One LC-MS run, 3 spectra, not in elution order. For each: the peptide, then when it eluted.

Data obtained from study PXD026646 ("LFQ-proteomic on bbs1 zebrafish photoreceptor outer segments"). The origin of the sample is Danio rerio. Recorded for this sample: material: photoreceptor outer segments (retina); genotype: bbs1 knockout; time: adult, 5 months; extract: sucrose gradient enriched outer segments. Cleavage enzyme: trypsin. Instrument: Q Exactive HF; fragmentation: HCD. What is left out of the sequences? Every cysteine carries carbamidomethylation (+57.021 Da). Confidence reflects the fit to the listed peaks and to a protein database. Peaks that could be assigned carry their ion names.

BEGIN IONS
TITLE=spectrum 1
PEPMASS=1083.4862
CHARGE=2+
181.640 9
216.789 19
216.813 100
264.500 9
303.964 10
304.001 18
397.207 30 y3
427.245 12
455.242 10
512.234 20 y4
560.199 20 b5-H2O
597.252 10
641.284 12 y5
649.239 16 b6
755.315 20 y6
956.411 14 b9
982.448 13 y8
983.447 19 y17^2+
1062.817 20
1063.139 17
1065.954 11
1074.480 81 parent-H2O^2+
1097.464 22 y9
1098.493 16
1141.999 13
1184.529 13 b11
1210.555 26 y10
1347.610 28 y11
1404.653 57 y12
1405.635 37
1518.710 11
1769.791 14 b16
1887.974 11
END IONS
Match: EAFDDAIGHLDNLNEDSYK (0.99)
Eluted at 75.3 min

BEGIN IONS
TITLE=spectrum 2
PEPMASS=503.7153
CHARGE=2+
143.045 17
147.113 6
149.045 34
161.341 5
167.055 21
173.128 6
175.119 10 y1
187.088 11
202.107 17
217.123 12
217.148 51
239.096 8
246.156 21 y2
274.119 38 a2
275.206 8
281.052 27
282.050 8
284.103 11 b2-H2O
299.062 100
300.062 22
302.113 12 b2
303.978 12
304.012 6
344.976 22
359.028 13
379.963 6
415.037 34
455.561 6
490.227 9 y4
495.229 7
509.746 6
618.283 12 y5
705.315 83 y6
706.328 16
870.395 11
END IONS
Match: DWSQEDAR (0.99)
Eluted at 24.3 min

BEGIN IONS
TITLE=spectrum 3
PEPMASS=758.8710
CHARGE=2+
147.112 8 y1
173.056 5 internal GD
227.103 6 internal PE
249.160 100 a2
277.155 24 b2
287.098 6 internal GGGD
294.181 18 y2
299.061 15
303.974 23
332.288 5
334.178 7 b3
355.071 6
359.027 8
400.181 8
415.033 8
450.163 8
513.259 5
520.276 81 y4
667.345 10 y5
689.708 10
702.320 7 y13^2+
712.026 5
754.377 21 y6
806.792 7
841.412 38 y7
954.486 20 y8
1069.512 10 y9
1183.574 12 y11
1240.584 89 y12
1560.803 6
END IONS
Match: LYGGGDLSSFPEFK (0.99)
Eluted at 82.1 min